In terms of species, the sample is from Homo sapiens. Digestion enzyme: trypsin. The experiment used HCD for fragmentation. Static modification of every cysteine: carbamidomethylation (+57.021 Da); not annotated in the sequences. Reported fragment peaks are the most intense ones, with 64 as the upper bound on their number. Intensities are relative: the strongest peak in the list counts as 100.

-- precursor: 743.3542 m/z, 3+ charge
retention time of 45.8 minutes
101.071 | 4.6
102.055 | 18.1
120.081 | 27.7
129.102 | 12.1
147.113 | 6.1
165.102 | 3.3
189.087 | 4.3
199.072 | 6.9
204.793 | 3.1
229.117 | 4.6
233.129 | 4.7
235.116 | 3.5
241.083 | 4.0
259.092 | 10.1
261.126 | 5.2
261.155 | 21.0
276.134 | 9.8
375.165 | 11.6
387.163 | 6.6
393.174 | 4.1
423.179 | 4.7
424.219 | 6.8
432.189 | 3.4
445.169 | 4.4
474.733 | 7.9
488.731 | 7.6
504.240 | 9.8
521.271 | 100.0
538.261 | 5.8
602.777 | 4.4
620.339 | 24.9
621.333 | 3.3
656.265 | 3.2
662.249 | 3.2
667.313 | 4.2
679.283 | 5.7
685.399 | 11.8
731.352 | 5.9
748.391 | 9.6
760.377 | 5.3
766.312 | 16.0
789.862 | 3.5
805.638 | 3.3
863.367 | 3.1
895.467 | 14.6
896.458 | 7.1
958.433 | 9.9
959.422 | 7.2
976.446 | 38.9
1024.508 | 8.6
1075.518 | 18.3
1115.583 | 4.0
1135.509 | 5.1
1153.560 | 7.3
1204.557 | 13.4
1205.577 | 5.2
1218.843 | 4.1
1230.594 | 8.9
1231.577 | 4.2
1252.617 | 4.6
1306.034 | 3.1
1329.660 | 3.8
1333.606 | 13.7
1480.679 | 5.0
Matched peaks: y(1) +K 147.11 | y(2) +N 261.16 | y(3) +Y 424.22 | y(4) +P 521.27 | y(5) +V 620.34 | y(6) +Q 748.39 | y(7) +F 895.47 | y(8) +E 1024.51 | y(9) +E 1153.56 | y(10) +V 1252.62 | b(4) 445.17 | b(6) +PH 679.28 | b(7) +S 766.31 | b(8) +P 863.37 | b(8)++ 432.19 | b(9) +I 976.45 | b(9)++ 488.73 | b(10) +V 1075.52 | b(10)++ 538.26 | b(11) +E 1204.56 | b(11)++ 602.78 | b(12) +E 1333.61 | b(12)++ 667.31 | b(13) +F 1480.68 | y(1)-H2O 129.10 | y(4)-NH3 504.24 | b(2)-H2O 199.07 | b(6)-NH3 662.25 | b(8)-H2O++ 423.18 | b(9)-H2O 958.43 | b(9)-NH3 959.42 | a(1) 102.06 | a(2) 189.09 | int VE 229.12 | int PY-CO 233.13 | int EE-H2O 241.08 | int EE 259.09 | int PY 261.13 | int FQ 276.13 | int PYN 375.17 | imm Q 101.07 | imm F 120.08
Suggested sequence: (+42.01)-SSNNPHSPIVEEFQVPYNK, 0.90
Mods: acetylation on the N-terminus
Molecular formula: C99H146N26O33
Calculated monoisotopic mass: 2227.0546 Da
Matched intensity: 82%
Taxon: Homo sapiens
Order taken from the database: S1-N4, P5-H6